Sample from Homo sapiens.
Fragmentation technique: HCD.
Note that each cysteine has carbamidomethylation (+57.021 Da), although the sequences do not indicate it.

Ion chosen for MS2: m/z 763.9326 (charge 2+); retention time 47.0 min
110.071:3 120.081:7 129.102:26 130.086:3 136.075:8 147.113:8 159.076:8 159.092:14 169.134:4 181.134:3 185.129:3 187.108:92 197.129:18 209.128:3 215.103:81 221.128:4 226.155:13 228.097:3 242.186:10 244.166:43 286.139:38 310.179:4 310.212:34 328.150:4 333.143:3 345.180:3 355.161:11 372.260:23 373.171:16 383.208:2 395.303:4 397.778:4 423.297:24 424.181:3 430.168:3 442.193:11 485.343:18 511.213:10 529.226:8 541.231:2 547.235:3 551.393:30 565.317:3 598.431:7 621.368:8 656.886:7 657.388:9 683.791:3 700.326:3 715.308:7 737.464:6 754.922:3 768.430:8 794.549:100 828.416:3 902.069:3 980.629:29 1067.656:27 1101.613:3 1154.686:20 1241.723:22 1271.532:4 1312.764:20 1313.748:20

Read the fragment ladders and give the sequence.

The precursor, m/z 763.9326 with charge state 2+, has neutral mass 1525.851 Da.

Stepping through the y ions from the C-terminus, beginning from water plus a proton (19.018):
y1 147.113: +128.095 = K
y2 244.166: +97.053 = P
y3 372.260: +128.094 = K
y4 485.343: +113.083 = L/I
y5 598.431: +113.088 = L/I
y7 794.549: +196.118 = a gap consistent with P + V
y8 980.629: +186.080 = W
y9 1067.656: +87.027 = S
y10 1154.686: +87.030 = S
y11 1241.723: +87.037 = S
y12 1312.764: +71.041 = A
From the last y ion to the whole peptide (MH+): 214.09 = a gap consistent with D + V

The b series goes from the N-terminus, and its starting value is a proton (1.007):
b2 215.103: +214.096 = a gap consistent with D + V
b3 286.139: +71.036 = A
b4 373.171: +87.032 = S
b6 547.235: +174.064 = perhaps S + S

Reading, N- to C-terminus: [214.096]ASSSW[196.118]LLKPK (unresolved stretches are given as masses). L = Leu or Ile.

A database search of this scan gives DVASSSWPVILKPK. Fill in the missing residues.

214.096 = DV (calculated 214.095)
196.118 = PV (calculated 196.121)
Total: 1525.850 Da calculated, 1525.851 Da from the precursor.

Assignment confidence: 99%
Interpreted peaks: y1-H2O at 129.10; y1-NH3 at 130.09; y1 at 147.11; AS internal at 159.08; Imm-W at 159.09; PV-CO internal at 169.13; a2 at 187.11; PV internal at 197.13; b2 at 215.10; y2-H2O at 226.16; LK internal at 242.19; y2 at 244.17; b3 at 286.14; PVI internal at 310.21; b4-H2O at 355.16; y3 at 372.26; b4 at 373.17; WPV internal at 383.21; y7^2 at 397.78; PVIL internal at 423.30; b5-H2O at 442.19; y4 at 485.34; b6-H2O at 529.23; b6 at 547.24; PVILK internal at 551.39; y5 at 598.43; y11^2 at 621.37; y12^2 at 656.89; y12^2 iso1 at 657.39; b7-H2O at 715.31; precursor-H2O^2 at 754.92; y7 at 794.55; y8 at 980.63; y9 at 1067.66; y10 at 1154.69; y11 at 1241.72; y12 at 1312.76